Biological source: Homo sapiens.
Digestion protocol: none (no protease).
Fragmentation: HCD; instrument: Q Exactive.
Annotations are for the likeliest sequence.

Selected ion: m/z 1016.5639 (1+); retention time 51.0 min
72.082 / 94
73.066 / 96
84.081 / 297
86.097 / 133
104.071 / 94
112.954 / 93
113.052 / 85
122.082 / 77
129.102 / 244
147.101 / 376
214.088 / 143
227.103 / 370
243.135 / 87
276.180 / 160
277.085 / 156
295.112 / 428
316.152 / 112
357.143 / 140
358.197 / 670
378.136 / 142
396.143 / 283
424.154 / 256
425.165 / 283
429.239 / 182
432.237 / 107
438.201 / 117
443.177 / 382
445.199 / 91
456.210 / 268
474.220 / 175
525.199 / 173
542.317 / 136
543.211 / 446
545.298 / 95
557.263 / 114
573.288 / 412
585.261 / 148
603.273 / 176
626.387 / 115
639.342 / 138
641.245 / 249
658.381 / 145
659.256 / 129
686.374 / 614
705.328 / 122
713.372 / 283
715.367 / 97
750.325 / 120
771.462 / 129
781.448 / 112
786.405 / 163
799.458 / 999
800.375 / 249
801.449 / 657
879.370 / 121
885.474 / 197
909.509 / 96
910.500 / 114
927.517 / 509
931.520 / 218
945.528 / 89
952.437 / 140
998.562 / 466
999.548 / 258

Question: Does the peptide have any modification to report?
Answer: None.

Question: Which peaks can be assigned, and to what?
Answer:
474.22	b4
573.29	b5 +V
686.37	b6 +L
799.46	b7 +L
927.52	b8 +Q
456.21	b4-H2O
781.45	b7-H2O
909.51	b8-H2O
545.30	a5
658.38	a6
771.46	a7
998.56	prec-H2O
316.15	internal SEV
72.08	immonium V
84.08	immonium K-NH3
86.10	immonium L/I

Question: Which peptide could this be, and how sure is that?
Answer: KESEVLLQA
Estimated confidence: secure
Runners-up: none

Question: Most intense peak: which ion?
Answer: The peak at m/z 799.458 is the ion b7, which here means the first 7 residues (KESEVLL), charge 1+.

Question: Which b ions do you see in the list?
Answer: b4, b5, b6, b7 and b8.